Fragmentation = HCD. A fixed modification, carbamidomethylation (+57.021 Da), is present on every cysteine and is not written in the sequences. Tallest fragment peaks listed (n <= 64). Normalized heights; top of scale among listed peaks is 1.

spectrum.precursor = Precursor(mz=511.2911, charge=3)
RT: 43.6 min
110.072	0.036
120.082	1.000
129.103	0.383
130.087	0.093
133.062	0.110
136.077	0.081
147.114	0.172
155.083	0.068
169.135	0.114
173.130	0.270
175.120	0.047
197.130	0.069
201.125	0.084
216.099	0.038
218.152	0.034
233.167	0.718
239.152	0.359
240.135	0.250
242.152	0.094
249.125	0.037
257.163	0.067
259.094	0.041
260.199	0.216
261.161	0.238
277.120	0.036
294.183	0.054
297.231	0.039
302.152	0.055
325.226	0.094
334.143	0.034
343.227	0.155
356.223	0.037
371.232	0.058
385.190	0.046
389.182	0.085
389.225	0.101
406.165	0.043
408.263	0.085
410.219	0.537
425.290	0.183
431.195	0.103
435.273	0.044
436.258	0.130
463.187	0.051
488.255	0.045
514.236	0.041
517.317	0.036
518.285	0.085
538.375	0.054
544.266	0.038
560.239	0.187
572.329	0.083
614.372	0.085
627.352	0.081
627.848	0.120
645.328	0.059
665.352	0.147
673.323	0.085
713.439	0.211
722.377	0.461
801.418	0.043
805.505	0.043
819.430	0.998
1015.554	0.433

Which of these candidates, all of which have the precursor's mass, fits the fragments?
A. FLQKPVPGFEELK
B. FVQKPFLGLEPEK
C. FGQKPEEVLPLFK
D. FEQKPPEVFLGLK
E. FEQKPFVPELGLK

A.

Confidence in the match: almost certain, 99%
Interpreted peaks: 120.082: imm F, 819.430: y7, 233.167: a2, 410.219: y7^2, 722.377: y6, 1015.554: y9, 129.103: y1-H2O, 261.161: b2, 260.199: y2, 713.439: b6, 560.239: internal PGFEE, 147.114: y1, 665.352: y5, 627.848: y11-NH3^2, 169.135: internal PV-CO, 431.195: internal PGFE, 389.225: b3, 242.152: internal LQ, 325.226: internal KPV, 130.087: y1-NH3, 673.323: internal PGFEEL, 614.372: b5, 518.285: y4, 572.329: y10^2, 627.352: y11-H2O^2, 197.130: internal PV, 155.083: internal PG, 257.163: internal QK, 371.232: y3-H2O, 302.152: internal PGF, 294.183: internal PVP, 463.187: internal GFEE, 801.418: y7-H2O, 406.165: internal FEE, 259.094: internal EE, 249.125: internal FE-CO, 277.120: internal FE, 517.317: b4, 334.143: internal GFE